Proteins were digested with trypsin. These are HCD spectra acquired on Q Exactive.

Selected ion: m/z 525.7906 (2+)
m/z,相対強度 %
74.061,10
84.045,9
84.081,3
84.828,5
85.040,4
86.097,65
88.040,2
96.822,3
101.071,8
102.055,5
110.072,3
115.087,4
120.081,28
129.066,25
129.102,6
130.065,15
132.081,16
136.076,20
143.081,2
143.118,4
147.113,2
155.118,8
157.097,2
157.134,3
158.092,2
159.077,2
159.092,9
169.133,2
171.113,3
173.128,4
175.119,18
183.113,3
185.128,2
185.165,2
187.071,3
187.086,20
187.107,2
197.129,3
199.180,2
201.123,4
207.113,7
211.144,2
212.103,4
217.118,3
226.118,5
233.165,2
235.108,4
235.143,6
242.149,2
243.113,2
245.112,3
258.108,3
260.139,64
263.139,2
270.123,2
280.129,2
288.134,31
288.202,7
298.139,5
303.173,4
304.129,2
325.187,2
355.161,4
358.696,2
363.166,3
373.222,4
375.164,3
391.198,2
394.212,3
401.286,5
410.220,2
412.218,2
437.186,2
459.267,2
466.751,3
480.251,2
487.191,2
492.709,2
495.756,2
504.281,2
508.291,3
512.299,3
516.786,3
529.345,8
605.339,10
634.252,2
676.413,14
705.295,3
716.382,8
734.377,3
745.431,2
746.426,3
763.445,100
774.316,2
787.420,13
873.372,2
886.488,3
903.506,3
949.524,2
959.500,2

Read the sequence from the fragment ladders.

The precursor sits at m/z 525.7906 with charge 2+, so the neutral mass is 1049.567 Da.

y ions, from the C-terminus, starting at water plus a proton (19.018):
y1 175.119: +156.101 = R
y2 288.202: +113.083 = L/I
y3 401.286: +113.084 = L/I
y4 529.345: +128.059 = Q
y5 676.413: +147.068 = F
y6 763.445: +87.032 = S
y7 949.524: +186.079 = W
From the final y ion to the full peptide (MH+): 101.05 = T

b ions, from the N-terminus, starting at a proton (1.007):
b2 288.134: +287.127 = a mass that would fit M + R, or T + W
b3 375.164: +87.030 = S

matched_peptide = TWSFQLLR; calculated_mass = 1049.566 Da. Telling L from I takes more than these masses.

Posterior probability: 0.99
Peak labels:
* 74.061 = a1+
* 84.045 = immonium Q-NH3
* 86.097 = immonium L/I
* 101.071 = immonium Q
* 120.081 = immonium F
* 158.092 = y1-NH3+
* 159.092 = immonium W
* 175.119 = y1+
* 207.113 = internal SF-CO
* 235.108 = internal SF
* 242.149 = internal QL
* 260.139 = a2+
* 270.123 = b2-H2O+
* 288.134 = b2+
* 288.202 = y2+
* 363.166 = internal SFQ
* 373.222 = y6-H2O++
* 375.164 = b3+
* 401.286 = y3+
* 466.751 = y7-NH3++
* 516.786 = precursor-H2O++
* 529.345 = y4+
* 676.413 = y5+
* 745.431 = y6-H2O+
* 746.426 = y6-NH3+
* 763.445 = y6+
* 949.524 = y7+